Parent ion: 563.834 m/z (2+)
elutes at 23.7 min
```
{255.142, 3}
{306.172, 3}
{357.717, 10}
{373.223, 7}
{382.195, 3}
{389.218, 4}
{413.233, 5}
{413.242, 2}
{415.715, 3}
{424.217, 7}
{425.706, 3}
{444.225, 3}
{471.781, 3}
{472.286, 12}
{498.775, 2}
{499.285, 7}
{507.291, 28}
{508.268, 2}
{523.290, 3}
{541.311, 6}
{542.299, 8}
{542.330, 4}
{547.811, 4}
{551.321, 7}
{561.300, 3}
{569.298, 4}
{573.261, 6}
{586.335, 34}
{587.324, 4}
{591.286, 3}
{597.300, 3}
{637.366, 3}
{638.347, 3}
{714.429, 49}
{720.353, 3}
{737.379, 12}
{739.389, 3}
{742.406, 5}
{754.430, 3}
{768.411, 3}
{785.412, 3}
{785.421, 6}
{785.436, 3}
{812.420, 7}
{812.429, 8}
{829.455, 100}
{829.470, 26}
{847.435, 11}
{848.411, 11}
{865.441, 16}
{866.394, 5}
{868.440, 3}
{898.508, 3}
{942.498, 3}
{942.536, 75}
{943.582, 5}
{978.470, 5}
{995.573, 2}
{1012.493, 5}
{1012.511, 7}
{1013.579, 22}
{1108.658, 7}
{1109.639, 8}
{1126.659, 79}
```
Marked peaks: 373.223 is y3 +TPR, 472.286 is y4 +V, 586.335 is y5 +N, 714.429 is y6 +K, 357.717 is y6^2+, 829.455 is y7 +D, 942.536 is y8 +I, 471.781 is y8^2+, 1013.579 is y9 +A, 507.291 is y9^2+, 413.242 is b4, 255.142 is y2-NH3, 569.298 is y5-NH3, 812.429 is y7-NH3, 995.573 is y9-H2O, 498.775 is y9-NH3^2+, 637.366 is b6-H2O, 638.347 is b6-NH3, 1126.659 is precursor
Likeliest peptide: IAIDKNVTPR, probability 0.99
PTMs: none
Share of listed intensity explained: 64%
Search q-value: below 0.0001
Precursor neutral mass: 1125.653 Da
Probable second peptide in the scan: IFQGEKFEK (2+), giving 389.218 is b3, 551.321 is y4, 865.441 is y7, 1012.511 is y8

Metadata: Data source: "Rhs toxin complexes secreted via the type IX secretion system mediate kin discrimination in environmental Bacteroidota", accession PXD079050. This sample is of Chryseobacterium nematophagum origin. Sample conditions: material: culture supernatant (secreted proteins); time: overnight culture; extract: TCA precipitation. Cleaved with trypsin. Mass spectrometer used: timsTOF HT.